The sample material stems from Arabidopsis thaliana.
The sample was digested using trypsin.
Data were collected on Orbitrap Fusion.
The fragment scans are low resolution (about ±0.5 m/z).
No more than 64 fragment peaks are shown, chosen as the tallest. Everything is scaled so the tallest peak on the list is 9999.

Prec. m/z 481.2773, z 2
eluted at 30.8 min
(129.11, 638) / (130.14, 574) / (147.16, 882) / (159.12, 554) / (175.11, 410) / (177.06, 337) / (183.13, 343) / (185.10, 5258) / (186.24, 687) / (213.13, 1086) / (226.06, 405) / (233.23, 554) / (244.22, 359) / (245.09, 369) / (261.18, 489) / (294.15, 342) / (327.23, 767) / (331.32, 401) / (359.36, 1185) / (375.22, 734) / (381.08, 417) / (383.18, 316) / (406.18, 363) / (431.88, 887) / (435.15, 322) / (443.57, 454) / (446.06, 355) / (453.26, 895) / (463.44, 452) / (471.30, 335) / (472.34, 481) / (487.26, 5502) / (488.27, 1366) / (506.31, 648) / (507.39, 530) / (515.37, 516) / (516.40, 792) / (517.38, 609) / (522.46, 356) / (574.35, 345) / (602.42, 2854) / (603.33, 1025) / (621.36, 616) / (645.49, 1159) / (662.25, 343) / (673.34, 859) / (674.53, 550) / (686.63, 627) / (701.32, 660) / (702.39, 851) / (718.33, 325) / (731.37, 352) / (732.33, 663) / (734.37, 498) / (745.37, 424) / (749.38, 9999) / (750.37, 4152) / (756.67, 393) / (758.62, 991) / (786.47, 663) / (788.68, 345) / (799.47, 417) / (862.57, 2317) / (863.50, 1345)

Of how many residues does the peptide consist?
8 residues in total.

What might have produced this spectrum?
1. VLFDSRPK 90%

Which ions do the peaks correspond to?
129.11 (y1-H2O), 147.16 (y1), 185.10 (a2), 213.13 (b2), 244.22 (y2), 431.88 (y7^2), 487.26 (y4), 488.27 (y4 13C), 602.42 (y5), 603.33 (y5 13C), 701.32 (b6-NH3), 718.33 (b6), 731.37 (y6-H2O), 749.38 (y6), 750.37 (y6 13C), 862.57 (y7), 863.50 (y7 13C)

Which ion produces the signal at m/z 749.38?
The peak at m/z 749.38 comes from y6, that is, the last 6 residues (FDSRPK), charge 1+.

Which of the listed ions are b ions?
b2 and b6.

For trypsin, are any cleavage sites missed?
Zero missed sites.